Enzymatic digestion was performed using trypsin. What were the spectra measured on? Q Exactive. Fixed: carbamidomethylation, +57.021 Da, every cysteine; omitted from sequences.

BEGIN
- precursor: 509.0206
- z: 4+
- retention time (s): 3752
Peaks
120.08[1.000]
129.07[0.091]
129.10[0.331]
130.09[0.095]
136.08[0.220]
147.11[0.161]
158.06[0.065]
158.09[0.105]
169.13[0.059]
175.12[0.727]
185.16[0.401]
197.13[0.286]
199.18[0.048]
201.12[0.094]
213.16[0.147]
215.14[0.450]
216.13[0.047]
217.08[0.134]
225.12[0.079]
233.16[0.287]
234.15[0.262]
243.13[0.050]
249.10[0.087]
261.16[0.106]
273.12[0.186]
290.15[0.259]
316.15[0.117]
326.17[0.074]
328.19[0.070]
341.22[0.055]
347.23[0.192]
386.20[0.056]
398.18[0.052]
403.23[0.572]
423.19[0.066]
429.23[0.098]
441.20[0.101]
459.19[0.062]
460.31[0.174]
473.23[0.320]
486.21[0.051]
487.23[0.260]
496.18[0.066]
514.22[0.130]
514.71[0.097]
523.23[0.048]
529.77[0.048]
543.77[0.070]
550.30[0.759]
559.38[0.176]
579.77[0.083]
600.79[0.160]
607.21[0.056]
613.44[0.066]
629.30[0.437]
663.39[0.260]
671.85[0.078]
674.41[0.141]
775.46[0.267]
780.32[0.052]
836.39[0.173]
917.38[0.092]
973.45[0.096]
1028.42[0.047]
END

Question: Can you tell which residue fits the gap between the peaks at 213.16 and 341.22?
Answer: Gap of 128.06 observed, consistent with residue mass 128.06 for glutamine (Q).

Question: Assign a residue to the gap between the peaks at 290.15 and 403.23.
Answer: It works out to 113.08, which fits leucine or isoleucine (L/I) (residue mass 113.08).

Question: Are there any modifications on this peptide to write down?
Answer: Negative.

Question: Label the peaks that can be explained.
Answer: y1 175.12, y2 290.15, y3 403.23, y4 550.30, y5 663.39, b2 213.16, b3 341.22, b7 836.39, b8 973.45, b8 2+ 487.23, b9 2+ 543.77, b10 2+ 600.79, b11 2+ 629.30, y1-NH3 158.09, y2-NH3 273.12, y3-NH3 386.20, a2 185.16, internal LF-CO 233.16, internal LF 261.16, internal HEND 496.18, imm F 120.08

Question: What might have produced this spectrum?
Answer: VIQHENDHLNGILFIDR (very strong)

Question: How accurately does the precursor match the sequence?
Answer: Expected m/z 509.0195; deviation +2.1 ppm.